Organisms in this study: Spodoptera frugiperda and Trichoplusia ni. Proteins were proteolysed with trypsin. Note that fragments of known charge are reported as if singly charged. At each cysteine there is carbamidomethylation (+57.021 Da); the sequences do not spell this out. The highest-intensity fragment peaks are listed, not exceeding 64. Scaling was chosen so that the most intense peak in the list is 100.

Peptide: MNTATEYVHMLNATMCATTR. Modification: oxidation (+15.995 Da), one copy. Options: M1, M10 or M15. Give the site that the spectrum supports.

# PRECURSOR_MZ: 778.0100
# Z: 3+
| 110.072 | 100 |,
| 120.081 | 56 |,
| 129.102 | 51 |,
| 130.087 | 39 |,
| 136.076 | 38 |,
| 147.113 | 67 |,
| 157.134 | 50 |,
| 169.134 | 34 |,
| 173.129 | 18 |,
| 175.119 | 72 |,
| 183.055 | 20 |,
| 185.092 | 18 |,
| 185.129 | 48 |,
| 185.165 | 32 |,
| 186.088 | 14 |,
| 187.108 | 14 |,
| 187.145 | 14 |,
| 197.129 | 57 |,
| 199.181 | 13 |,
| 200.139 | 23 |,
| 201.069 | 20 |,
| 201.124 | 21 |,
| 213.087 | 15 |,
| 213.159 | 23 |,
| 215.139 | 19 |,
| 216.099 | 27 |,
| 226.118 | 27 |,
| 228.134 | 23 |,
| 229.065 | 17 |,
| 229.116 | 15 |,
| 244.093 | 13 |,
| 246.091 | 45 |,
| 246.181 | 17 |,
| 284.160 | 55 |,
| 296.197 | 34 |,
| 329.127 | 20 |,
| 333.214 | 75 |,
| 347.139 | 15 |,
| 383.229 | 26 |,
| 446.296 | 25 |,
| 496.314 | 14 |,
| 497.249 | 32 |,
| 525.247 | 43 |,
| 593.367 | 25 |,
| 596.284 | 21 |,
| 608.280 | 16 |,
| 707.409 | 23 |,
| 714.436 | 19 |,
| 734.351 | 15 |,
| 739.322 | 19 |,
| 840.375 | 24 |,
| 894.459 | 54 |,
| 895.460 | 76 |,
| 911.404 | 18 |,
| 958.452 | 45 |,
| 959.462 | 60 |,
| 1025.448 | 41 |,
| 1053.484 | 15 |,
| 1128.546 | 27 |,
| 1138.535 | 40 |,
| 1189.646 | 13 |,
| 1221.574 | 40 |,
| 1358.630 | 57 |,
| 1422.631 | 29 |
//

The modification is on M10: MNTATEYVHM[+15.9949]LNATMCATTR. M10, not M15, is consistent with y7 at 840.375, y9 at 1025.448 and y10 at 1138.535. Looking at b2 at 246.091, b3 at 347.139 and y12 at 1422.631, the match is with M10, not with M1.

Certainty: high
Fragment ions:
175.119	y1 +R
608.280	y5
739.322	y6 +M
840.375	y7 +T
911.404	y8 +A
1025.448	y9 +N
1138.535	y10 +L
1422.631	y12 +HM[+15.9949]
246.091	b2 +MN
347.139	b3 +T
1221.574	y11-CH4SO
1358.630	y12-CH4SO
229.065	b2-NH3
329.127	b3-H2O
110.072	imm. H
136.076	imm. Y